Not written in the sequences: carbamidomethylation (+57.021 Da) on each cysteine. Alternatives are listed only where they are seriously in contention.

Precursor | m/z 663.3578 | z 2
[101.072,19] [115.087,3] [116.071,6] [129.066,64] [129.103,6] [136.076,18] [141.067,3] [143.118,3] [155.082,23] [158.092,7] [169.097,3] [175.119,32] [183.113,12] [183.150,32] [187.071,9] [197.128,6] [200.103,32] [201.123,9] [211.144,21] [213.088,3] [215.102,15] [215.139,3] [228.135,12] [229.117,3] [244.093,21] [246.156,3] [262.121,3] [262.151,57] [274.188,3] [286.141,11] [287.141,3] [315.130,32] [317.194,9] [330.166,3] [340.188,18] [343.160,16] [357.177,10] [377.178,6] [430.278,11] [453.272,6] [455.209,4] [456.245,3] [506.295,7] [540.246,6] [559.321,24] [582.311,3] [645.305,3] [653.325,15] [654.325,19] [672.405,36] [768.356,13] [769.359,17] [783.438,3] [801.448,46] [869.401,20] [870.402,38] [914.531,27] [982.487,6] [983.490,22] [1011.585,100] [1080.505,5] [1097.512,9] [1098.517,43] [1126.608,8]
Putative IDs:
1. AGADPLEIELAAR (99%)
Modifications: none; Formula: C57H96N16O20; Monoisotopic mass: 1324.6987 Da; Backbone bonds with an ion: 11 of 12; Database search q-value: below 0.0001; Measured neutral mass: 1324.701 Da; Residues whose order the peaks leave open: A1-G2
What each peak is:
- 101.072: a(2)
- 129.066: b(2)
- 158.092: y(1)-NH3
- 175.119: y(1)
- 183.150: internal PL-CO
- 187.071: internal AD
- 200.103: b(3)
- 211.144: internal PL
- 213.088: internal DP
- 244.093: internal GAD
- 246.156: y(2)
- 315.130: b(4)
- 317.194: y(3)
- 340.188: internal PLE
- 430.278: y(4)
- 453.272: internal PLEI
- 506.295: y(9)++
- 559.321: y(5)
- 582.311: internal PLEIE
- 672.405: y(6)
- 783.438: y(7)-H2O
- 801.448: y(7)
- 914.531: y(8)
- 1011.585: y(9)
- 1126.608: y(10)
Likely interfering peptide: GAVDLTDLYDSR (2+, m/z 662.82): b(3) 228.135, y(2) 262.151, b(4) 343.160, y(3) 377.178, b(5) 456.245, y(4) 540.246, y(5) 653.325, y(6) 768.356, y(7) 869.401, y(8) 982.487, y(9) 1097.512

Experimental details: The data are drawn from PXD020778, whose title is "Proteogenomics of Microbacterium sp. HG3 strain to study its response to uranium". The origin of the sample is Microbacterium sp. Enzyme: trypsin. The experiment used Q Exactive HF as its mass spectrometer.